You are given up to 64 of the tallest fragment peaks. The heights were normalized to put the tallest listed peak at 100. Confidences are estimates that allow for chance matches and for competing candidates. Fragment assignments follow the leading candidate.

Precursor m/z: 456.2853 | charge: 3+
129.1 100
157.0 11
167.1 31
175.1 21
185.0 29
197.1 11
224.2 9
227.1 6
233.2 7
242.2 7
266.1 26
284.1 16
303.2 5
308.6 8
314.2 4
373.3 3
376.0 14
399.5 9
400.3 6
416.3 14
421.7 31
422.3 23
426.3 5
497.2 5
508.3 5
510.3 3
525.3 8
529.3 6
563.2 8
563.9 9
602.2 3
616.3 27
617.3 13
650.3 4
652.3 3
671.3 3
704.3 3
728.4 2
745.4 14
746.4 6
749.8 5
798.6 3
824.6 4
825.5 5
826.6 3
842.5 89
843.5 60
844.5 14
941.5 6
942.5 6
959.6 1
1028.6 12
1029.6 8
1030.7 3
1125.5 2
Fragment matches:
157.0: y1-H2O
175.1: y1
224.2: b2-H2O
242.2: b2
303.2: y2
308.6: y5^2 or y8-H2O^3
373.3: y6^2
376.0: y10^3 or b7^2
416.3: y3
421.7: y7^2
426.3: b4
508.3: b5-NH3
525.3: b5
529.3: y4
563.2: y10^2
616.3: y5
617.3: y5+i
728.4: y6-NH3
745.4: y6
746.4: y6+i
842.5: y7
843.5: y7+i
941.5: y8
1028.6: y9
1029.6: y9+i
1125.5: y10
Candidates, best first:
1) KLPSVPESLLKR [almost certain]
PTMs: none
Theoretical neutral mass: 1365.8344 Da
Error: -0.2 ppm
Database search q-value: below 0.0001
Observed mass: 1365.834 Da
Order not shown by the fragments: K1-L2

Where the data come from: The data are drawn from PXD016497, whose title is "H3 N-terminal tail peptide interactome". The sample analysed here came from Xenopus laevis. Conditions of this sample: material: egg extract; extract: biotinylated H3.3 N-terminal tail peptide pull-down, streptavidin beads. The peptides come from proteins digested with trypsin. Data were collected with HCD fragmentation on Orbitrap Fusion. Expect fragment mass errors of up to 0.5 m/z.